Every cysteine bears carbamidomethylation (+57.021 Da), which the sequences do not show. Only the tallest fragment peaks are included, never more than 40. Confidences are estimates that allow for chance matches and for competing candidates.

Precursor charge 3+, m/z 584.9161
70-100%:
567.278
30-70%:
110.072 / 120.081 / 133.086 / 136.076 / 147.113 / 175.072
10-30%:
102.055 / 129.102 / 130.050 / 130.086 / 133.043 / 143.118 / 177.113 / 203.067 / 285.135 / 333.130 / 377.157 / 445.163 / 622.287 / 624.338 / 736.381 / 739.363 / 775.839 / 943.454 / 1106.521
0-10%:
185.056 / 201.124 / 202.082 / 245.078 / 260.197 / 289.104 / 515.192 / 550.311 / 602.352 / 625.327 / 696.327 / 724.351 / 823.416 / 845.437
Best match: DSCFHYGFN[Deamidated]SNYLK
Probability: 85%
Next best: DSCFHYGFNSN[Deamidated]YLK (prob. 15%)
The fragments leave the site open.
Modifications: deamidation on N9
Elemental formula: C79H105N19O25S
Explained intensity: 60%
Bonds covered: 8 of 13
Protein: Epoxide hydrolase 1 (EPHX1, P07099)
Interpreted peaks, taking the likeliest candidate: 110.072 [Imm-H]; 120.081 [Imm-F]; 129.102 [y1-H2O]; 130.086 [y1-NH3]; 133.043 [Imm-C(cam)]; 136.076 [Imm-Y]; 147.113 [y1]; 175.072 [a2]; 185.056 [b2-H2O]; 202.082 [internal SN]; 203.067 [b2]; 260.197 [y2]; 285.135 [internal FH]; 445.163 [internal CFH]; 622.287 [y10(2+)]; 624.338 [y5]; 739.363 [y6]; 775.839 [y12(2+)]; 943.454 [y8]; 1106.521 [y9]

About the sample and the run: The sample was sourced from Homo sapiens. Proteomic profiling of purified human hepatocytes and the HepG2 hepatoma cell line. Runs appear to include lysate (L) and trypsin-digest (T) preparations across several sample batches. The sample: method: Q Exactive, LC-MS/MS. The fragmentation method was HCD.